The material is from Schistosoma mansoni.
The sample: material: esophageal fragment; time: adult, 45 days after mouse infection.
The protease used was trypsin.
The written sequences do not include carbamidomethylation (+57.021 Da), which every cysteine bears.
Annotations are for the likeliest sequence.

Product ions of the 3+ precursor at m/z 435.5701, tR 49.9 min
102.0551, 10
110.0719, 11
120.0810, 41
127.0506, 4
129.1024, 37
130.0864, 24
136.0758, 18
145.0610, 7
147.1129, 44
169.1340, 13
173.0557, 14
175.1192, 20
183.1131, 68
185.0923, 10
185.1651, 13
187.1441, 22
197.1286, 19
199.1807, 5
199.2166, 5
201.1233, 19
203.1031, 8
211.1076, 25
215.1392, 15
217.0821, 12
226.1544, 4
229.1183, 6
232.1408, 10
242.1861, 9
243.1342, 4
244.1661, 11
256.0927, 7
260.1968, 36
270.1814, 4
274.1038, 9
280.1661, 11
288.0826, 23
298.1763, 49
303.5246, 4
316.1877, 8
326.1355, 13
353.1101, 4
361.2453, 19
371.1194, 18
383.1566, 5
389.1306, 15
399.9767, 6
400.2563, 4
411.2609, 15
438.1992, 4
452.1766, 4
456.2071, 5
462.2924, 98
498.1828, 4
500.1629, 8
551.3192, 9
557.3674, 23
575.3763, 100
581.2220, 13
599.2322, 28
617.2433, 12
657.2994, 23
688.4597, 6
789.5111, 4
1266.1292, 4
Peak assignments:
y1 +K: 147.1129
y2 +I: 260.1968
y3 +T: 361.2453
y4 +T: 462.2924
y5 +I: 575.3763
y6 +L: 688.4597
y7 +T: 789.5111
b2 +EV: 229.1183
b6: 617.2433
y1-18: 129.1024
y1-17: 130.0864
y2-18: 242.1861
y5-18: 557.3674
b2-18: 211.1076
b3-18: 326.1355
b4-18: 383.1566
b5-18: 498.1828
b6-18: 599.2322
a1: 102.0551
a2: 201.1233
int. DG-28: 145.0610
int. DG: 173.0557
int. TT-18: 185.0923
int. TL-28: 187.1441
int. TL-18: 197.1286
int. TT: 203.1031
int. TL: 215.1392
int. DT: 217.0821
int. GDT-18: 256.0927
int. GDT: 274.1038
int. DGD: 288.0826
int. ITT-18: 298.1763
int. ITT: 316.1877
int. DGDT: 389.1306
Candidate: EVDGDTLITTIK, almost certain, 99%
Calculated mass: 1303.6871 Da
Error: +1.0 ppm
Cleavages seen: 8 of 11
Measured neutral mass: 1303.688 Da
Order not fixed by the main ion series: E1-V2, D3-D5